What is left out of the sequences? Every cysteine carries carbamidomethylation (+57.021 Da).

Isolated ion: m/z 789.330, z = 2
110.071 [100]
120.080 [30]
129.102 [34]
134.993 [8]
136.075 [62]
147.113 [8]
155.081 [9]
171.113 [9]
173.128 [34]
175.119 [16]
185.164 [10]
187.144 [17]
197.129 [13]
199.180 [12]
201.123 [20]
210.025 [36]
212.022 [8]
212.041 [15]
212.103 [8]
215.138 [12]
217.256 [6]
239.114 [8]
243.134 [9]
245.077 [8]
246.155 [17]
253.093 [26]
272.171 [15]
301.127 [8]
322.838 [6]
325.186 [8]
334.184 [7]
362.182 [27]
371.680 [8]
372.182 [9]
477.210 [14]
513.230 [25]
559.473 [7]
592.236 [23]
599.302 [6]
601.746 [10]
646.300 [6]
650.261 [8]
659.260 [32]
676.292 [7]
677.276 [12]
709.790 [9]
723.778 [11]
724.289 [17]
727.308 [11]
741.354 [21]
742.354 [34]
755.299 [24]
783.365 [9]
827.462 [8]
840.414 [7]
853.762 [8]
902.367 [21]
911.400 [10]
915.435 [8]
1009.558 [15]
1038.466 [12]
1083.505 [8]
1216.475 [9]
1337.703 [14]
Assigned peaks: 110.071 -> H immonium; 120.080 -> F immonium; 136.075 -> Y immonium; 197.129 -> a2+; 243.134 -> y2-H2O+; 245.077 -> internal DE; 253.093 -> internal HD; 301.127 -> internal YH; 334.184 -> a3+; 362.182 -> b3+; 477.210 -> b4+; 513.230 -> y4+; 592.236 -> b5+; 601.746 -> b9++; 650.261 -> b10-H2O++; 659.260 -> b10++; 676.292 -> y5+; 677.276 -> y10++; 723.778 -> b11++; 727.308 -> a6+; 755.299 -> b6+; 902.367 -> b7+; 1216.475 -> y9+
Leading candidate: [-17.0265]-QLHDDYFYHDEL, probability 0.99
Share of listed intensity explained: 48%
Bond coverage: 10 of 11
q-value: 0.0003
Residues the ladder does not order: Q1-L2

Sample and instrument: The study's record names Homo sapiens and Mus musculus. The peptides come from proteins digested with trypsin. These spectra were measured on Q Exactive.